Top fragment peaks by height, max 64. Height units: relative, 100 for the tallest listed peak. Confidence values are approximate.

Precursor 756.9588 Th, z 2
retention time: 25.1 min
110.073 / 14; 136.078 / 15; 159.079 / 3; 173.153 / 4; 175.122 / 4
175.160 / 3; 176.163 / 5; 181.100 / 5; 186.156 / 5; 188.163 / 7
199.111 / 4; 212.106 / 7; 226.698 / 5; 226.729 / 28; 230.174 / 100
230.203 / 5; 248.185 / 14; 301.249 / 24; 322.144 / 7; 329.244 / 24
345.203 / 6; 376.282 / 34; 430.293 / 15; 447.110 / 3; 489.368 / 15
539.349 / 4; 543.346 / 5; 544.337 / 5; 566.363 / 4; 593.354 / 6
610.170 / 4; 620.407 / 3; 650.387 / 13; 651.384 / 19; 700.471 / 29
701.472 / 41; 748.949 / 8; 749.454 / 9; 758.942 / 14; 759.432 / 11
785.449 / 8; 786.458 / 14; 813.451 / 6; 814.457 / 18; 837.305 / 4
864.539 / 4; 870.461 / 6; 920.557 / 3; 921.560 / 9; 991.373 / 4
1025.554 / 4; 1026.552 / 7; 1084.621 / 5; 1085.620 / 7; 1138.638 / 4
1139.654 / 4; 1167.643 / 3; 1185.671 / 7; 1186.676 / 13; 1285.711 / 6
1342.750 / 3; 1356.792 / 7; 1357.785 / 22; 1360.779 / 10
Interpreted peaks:
ion	m/z
y1	376.28
y2	489.37
y4	700.47
y6	920.56
b1	329.24
b2	430.29
b3	593.35
b4	650.39
b5	813.45
y8-NH3	1167.64
a1	301.25
a5	785.45
internal TYG	322.14
immonium Y	136.08
intact tag	230.17
Candidate: (+229.16)-VTYGYPNLK(+229.16)
Confidence in the match: 0.99
Elemental formula: C66[13C]8H115N13[15N]2O18
Calculated monoisotopic mass: 1511.8754 Da
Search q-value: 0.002
Measured neutral mass: 1511.903 Da

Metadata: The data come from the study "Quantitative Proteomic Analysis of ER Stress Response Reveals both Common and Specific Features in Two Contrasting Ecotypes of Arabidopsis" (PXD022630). organism=Arabidopsis thaliana. Sample details: material: whole seedlings. The proteins underwent trypsin digestion. Mass spectrometer Q Exactive, fragmentation HCD.